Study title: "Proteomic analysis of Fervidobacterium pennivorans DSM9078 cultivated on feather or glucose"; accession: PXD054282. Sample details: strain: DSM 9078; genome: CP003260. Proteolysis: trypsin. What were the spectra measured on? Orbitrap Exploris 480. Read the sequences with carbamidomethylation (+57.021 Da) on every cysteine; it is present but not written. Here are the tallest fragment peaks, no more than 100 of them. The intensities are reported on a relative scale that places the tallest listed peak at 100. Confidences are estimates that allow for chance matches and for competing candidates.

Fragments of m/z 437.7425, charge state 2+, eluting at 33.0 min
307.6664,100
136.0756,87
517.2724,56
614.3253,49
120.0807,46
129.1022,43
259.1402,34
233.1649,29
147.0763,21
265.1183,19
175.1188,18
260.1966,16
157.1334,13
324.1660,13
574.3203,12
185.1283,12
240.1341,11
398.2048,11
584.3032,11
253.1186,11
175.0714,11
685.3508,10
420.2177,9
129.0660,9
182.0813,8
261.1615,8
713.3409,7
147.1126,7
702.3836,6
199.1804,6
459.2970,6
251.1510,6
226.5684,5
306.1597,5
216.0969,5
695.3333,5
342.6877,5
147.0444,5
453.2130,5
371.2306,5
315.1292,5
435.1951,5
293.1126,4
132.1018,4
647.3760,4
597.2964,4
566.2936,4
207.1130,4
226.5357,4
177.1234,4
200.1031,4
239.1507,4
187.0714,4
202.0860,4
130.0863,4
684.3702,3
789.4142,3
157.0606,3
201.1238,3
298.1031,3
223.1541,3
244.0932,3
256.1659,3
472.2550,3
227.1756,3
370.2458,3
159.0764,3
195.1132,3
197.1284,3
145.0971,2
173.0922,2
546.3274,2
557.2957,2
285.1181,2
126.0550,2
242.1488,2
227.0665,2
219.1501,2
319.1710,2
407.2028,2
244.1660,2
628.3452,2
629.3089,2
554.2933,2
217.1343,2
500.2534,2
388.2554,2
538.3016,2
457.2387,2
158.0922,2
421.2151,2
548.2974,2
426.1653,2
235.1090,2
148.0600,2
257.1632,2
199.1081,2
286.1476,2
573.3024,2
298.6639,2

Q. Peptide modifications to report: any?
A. No modifications to list.

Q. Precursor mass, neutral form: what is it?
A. M = (m/z − 1.00728) × 2 = 873.470 Da.

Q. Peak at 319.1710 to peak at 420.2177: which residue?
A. gap=101.0467; residue=threonine (T); residue mass=101.0477

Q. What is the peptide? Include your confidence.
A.
#1 LFPPTSGR: 95%

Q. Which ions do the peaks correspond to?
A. imm F = 120.0807, y1-NH3+ = 158.0922, y1+ = 175.1188, a2+ = 233.1649, y5++ = 259.1402, b2+ = 261.1615, y6-H2O++ = 298.6639, y6++ = 307.6664, y3+ = 319.1710, y4+ = 420.2177, y5+ = 517.2724, b5-H2O+ = 538.3016, y6-NH3+ = 597.2964, y6+ = 614.3253

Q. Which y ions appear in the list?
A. y1, y3, y4, y5 and y6.

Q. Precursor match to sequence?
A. The m/z should be 437.7427 in theory, so the error is -0.5 ppm.

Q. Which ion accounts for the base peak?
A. That peak, m/z 307.6664, is y6++: the last 6 residues (PPTSGR), charge 2+.